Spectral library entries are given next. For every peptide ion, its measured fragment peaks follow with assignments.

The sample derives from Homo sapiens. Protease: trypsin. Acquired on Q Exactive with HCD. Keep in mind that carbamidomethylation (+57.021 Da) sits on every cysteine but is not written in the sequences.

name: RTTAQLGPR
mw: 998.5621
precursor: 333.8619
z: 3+
mz_values: [70.066,72.082,74.061,86.098,101.072,114.104,115.087,116.071,120.082,127.087,129.066,129.103,135.090,136.590,140.082,141.066,147.113,148.098,155.082,157.109,158.093,162.096,165.101,166.109,175.120,197.130,200.104,206.619,213.137,214.130,215.115,240.146,255.146,258.157,272.173,276.667,287.185,297.168,312.167,315.178,329.194,331.209,341.194,342.193,358.219,359.205,386.216,402.248,403.245,425.253,430.243,442.279,530.308,553.310,558.301,570.340]
intensity_values: [0.55,0.03,0.13,1.00,0.62,0.04,0.05,0.08,0.03,0.13,0.11,0.04,0.04,0.08,0.09,0.02,0.03,0.03,0.12,0.05,0.14,0.05,0.03,0.02,0.44,0.14,0.03,0.09,0.05,0.08,0.04,0.04,0.21,0.05,0.27,0.10,0.04,0.03,0.22,0.12,0.98,0.22,0.33,0.03,0.08,0.52,0.10,0.35,0.10,0.03,0.54,0.51,0.11,0.26,0.26,0.03]
ion: ["P immonium",null,"T immonium","L/I immonium","Q immonium",null,null,null,null,"internal GP-CO",null,null,null,"y2 2+",null,null,null,null,"internal GP","y1-H2O","y1-NH3",null,"y3 2+",null,"y1",null,"internal AQ","b4-H2O 2+",null,null,null,"b2-H2O","y2-NH3","b2","y2",null,null,null,"y3-NH3",null,"y3","a3","b3-H2O",null,null,"b3",null,"a4",null,"y4-NH3","b4","y4","a5","y5-NH3","b5","y5"]
Match confidence: near certain, 99%